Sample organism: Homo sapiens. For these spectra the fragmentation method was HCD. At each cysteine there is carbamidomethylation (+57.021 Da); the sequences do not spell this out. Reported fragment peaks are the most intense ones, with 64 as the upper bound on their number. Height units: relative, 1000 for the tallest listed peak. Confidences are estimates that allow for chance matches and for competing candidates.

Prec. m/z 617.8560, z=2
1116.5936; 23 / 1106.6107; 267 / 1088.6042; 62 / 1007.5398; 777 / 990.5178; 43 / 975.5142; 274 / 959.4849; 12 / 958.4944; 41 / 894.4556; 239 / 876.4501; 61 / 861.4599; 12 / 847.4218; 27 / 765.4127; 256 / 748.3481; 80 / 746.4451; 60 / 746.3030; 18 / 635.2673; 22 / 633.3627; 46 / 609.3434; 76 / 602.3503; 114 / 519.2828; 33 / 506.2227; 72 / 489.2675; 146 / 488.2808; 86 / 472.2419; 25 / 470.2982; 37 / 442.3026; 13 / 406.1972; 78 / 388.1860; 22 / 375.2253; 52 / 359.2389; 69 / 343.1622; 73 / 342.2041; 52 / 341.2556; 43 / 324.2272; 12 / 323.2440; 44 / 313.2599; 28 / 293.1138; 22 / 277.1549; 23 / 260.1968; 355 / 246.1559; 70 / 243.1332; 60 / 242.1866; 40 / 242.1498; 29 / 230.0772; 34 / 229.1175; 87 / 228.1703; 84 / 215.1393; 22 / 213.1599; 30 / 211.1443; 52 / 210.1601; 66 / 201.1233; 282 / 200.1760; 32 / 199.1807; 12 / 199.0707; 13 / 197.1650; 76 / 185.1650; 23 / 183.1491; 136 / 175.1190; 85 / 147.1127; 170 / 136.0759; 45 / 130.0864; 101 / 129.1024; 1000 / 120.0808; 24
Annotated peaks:
129.1024 → y1-18
130.0864 → y1-17
136.0759 → Imm-Y
147.1127 → y1
185.1650 → int VL-28
200.1760 → a2
201.1233 → int DL-28
210.1601 → b2-18
211.1443 → b2-17
213.1599 → int VL
215.1393 → int LE-28
228.1703 → b2
229.1175 → int DL
230.0772 → int ND
242.1866 → y2-18
243.1332 → int LE
260.1968 → y2
277.1549 → int YL
293.1138 → int EY
313.2599 → a3
323.2440 → b3-18
324.2272 → b3-17
341.2556 → b3
342.2041 → int VLE
343.1622 → int LND
375.2253 → y3
388.1860 → int LEY-18
406.1972 → int LEY
442.3026 → a4
470.2982 → b4
472.2419 → y4-17
489.2675 → y4
506.2227 → int YLND
519.2828 → int LEYL
602.3503 → y5
609.3434 → prec-17(2+)
633.3627 → b5
746.4451 → b6
765.4127 → y6
876.4501 → y7-18
894.4556 → y7
958.4944 → b8-17
975.5142 → b8
990.5178 → y8-17
1007.5398 → y8
1088.6042 → b9
1106.6107 → y9
Proposed peptides:
  KVLEYLNDLK, 0.99
Mods: none
Formula: C57H95N13O17
Monoisotopic mass: 1233.6969 Da
Explained intensity: 88%
Bonds covered: 9 of 9
From protein: Multiple inositol polyphosphate phosphatase 1 (MINPP1, Q9UNW1)
Taxon: Homo sapiens